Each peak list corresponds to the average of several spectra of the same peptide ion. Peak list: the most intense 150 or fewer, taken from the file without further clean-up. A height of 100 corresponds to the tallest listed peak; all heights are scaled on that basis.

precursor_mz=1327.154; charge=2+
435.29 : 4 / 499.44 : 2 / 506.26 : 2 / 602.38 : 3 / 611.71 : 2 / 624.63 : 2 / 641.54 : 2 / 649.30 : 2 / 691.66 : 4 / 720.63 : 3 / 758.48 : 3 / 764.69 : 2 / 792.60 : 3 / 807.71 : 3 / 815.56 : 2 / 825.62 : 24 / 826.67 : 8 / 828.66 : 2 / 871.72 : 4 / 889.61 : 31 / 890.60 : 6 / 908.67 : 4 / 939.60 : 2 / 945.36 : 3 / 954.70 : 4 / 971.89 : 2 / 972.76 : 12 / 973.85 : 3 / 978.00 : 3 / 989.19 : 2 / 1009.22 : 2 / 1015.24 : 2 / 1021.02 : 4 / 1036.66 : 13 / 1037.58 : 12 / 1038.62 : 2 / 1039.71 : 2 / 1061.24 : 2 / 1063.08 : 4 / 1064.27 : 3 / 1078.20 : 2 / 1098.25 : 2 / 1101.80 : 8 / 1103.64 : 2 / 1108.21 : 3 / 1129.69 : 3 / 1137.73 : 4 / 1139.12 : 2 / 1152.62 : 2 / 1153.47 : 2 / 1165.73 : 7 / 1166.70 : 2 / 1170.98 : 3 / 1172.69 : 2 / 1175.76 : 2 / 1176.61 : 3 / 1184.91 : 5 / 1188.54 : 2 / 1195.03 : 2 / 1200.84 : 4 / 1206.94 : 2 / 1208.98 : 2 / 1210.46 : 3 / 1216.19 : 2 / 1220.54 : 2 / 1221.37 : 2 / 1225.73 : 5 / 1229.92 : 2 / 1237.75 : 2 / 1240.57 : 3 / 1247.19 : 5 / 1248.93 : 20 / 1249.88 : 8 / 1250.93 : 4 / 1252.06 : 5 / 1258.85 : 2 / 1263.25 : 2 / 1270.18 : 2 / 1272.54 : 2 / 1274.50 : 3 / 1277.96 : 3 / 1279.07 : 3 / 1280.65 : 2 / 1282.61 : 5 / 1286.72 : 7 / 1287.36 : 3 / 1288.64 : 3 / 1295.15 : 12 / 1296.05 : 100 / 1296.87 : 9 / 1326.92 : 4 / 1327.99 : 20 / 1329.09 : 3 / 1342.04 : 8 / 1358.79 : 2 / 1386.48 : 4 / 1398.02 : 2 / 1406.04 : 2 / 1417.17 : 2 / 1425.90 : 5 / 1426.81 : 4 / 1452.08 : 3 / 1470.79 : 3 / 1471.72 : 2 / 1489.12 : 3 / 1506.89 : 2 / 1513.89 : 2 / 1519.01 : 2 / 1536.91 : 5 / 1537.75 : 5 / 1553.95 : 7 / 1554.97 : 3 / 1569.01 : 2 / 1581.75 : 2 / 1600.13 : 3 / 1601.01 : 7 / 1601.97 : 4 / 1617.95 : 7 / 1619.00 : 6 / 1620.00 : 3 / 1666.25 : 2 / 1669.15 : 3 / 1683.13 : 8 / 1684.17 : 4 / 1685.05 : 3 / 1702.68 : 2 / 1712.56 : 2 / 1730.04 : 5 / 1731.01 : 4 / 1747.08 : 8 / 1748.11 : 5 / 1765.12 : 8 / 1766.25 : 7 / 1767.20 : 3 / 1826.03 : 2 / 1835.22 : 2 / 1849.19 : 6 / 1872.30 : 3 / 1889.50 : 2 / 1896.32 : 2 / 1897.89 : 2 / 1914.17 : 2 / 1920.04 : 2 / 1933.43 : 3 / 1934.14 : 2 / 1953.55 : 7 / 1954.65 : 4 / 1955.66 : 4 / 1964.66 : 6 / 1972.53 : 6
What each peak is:
* 691.66 = y7
* 792.60 = y8
* 889.61 = y9
* 1036.66 = y10
* 1165.73 = y11
* 1425.90 = y13
* 1342.04 = b11
* 1617.95 = b13
* 1765.12 = b14
* 1536.91 = y14-H2O
* 1601.01 = b13-NH3
* 1747.08 = b14-H2O
* 1200.84 = a10
* 890.60 = y9 isotope
* 1166.70 = y11 isotope
* 1426.81 = y13 isotope
* 1601.97 = b13-NH3 isotope
* 1619.00 = b13 isotope
* 1748.11 = b14-H2O isotope
* 1766.25 = b14 isotope
Suggested sequence: VITW[Oxidation]NSPK[Dimethyl]EQ[Deamidated]IFEM[Oxidation]PTGGAAIM[Oxidation]R (50%) or VITW[Oxidation]N[Deamidated]SPK[Dimethyl]EQIFEM[Oxidation]PTGGAAIM[Oxidation]R (45%)

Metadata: Taxon: Arabidopsis thaliana. Fragmentation method: CID. Expect fragment mass errors of up to 0.5 m/z.